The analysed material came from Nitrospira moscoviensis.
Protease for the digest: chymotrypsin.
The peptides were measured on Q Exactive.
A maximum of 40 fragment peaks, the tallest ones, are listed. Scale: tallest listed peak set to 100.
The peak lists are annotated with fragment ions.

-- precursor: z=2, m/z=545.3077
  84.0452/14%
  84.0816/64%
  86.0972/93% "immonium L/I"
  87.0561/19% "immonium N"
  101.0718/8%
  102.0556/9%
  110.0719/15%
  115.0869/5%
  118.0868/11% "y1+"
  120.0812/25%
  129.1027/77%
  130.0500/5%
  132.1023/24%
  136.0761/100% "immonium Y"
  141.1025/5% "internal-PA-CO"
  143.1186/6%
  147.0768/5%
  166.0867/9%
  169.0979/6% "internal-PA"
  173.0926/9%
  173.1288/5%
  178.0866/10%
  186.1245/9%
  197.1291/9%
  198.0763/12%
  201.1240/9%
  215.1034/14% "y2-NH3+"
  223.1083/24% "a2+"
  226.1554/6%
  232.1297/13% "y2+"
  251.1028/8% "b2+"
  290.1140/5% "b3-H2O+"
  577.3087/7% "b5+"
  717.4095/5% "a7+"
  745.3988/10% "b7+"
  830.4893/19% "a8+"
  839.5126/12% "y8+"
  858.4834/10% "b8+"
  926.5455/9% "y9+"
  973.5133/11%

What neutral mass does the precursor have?
1088.601 Da, obtained as 2 × (m/z − 1.00728).

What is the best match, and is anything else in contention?
- YSGIRPAINV (99%)

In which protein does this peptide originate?
ATP synthase subunit alpha (atpA, A0A0K2G725), residues 350 to 359.

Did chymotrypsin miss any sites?
Missed sites: 1, after Y1.

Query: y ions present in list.
y1, y2, y8 and y9.